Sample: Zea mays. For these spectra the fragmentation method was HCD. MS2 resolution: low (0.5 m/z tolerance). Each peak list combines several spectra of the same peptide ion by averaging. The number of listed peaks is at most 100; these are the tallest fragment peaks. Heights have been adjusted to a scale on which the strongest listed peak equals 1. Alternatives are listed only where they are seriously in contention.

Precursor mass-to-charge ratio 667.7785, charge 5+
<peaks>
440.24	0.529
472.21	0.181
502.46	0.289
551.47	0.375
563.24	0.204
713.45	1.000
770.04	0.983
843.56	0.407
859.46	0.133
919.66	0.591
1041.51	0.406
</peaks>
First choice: KPWAHEHKPLSNLLDAVNAIKPTVLIGTSGK - about even, 60%; alternatively other - about even, 40%
Ion assignments: 713.45 [b12++]; 770.04 [b13++]; 919.66 [b16++]